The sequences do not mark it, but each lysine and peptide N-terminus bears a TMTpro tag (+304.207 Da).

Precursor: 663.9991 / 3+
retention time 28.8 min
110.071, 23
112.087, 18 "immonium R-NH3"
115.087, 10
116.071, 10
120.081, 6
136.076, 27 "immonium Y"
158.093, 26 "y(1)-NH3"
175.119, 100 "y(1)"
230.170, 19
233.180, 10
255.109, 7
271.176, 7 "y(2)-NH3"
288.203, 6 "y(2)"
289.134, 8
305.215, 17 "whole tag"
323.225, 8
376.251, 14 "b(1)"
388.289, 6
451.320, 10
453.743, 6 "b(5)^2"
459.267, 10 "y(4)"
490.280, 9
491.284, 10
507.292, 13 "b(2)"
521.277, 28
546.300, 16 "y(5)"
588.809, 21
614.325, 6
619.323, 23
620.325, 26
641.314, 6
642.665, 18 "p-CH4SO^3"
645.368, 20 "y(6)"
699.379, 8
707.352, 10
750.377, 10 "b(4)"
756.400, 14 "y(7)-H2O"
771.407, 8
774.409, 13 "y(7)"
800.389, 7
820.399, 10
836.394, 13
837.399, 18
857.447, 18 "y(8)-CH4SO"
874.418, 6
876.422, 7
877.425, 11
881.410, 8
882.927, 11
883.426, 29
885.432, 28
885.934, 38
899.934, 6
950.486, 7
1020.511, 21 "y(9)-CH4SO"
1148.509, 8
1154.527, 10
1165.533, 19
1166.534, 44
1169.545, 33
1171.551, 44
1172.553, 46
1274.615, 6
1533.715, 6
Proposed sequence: AMQDRYM(ox)EVSGNLR 0.99
Chemical formula: C76[13C]7H137N23[15N]2O27S2; Error: +1.1 ppm; Intensity explained: 35%; Protein: Splicing factor 3A subunit 3 (SF3A3, Q12874); Taxon: Homo sapiens

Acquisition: Material from Homo sapiens was analysed. Recorded for this sample: strain: LNCaP; material: nuclear lysate. Digested with trypsin. MS/MS on Orbitrap Exploris 480, fragmentation by HCD.